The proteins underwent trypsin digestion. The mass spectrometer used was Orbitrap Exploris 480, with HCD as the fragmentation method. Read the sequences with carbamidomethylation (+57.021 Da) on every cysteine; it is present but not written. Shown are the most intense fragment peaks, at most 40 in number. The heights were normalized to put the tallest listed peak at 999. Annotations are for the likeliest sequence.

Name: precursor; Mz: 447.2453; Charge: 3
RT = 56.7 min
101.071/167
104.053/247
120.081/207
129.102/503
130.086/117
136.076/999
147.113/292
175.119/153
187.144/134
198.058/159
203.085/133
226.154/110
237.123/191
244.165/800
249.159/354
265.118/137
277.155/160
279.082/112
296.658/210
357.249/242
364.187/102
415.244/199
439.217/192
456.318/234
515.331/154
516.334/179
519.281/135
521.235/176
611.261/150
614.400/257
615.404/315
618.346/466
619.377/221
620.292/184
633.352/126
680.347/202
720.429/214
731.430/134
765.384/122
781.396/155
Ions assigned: y1 at 147.113 | y2 at 244.165 | y3 at 357.249 | y4 at 456.318 | y5 at 619.377 | y6 at 720.429 | b5 at 521.235 | y1-H2O at 129.102 | y1-NH3 at 130.086 | y2-H2O at 226.154 | VTY internal at 364.187 | imm(Y) at 136.076
Candidate sequences:
1. GKDYGVTYVLPK (very strong, 99%)
Mods: none; Calculated mass: 1338.7184 Da; Precursor mass error: -3.2 ppm; Intensity explained: 43%; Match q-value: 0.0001; Order taken from the database: G1-G5